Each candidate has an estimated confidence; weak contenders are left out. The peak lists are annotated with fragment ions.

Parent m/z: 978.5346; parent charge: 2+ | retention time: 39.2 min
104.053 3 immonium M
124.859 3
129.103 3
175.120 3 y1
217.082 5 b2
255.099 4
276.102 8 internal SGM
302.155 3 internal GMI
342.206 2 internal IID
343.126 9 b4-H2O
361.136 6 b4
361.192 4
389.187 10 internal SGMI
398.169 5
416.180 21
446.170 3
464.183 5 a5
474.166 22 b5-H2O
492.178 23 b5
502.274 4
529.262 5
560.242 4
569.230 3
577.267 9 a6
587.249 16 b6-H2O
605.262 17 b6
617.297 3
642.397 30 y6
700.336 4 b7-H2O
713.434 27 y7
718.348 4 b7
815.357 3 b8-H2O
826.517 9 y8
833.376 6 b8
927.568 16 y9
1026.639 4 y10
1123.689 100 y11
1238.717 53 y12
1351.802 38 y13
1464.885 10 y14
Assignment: SESGMIIDPVTIAPGLTVR, probability 0.99
Elemental formula: C85H146N22O28S; Monoisotopic mass: 1955.0398 Da; Explained intensity: 88%; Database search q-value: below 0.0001; Organism: Nitratidesulfovibrio vulgaris; Observed mass: 1955.055 Da

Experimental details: The study's record names Nitratidesulfovibrio vulgaris str. Hildenborough and Methanococcus maripaludis S2. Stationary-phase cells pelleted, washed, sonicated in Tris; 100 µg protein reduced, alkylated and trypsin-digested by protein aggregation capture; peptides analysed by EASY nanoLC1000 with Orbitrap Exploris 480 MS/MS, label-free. Conditions of this sample: material: whole cells; medium: CCMA medium, anaerobic, 37 °C; time: stationary phase. The proteins had been digested by trypsin. For these measurements the instrument was Orbitrap Exploris 480 and fragmentation was done by HCD.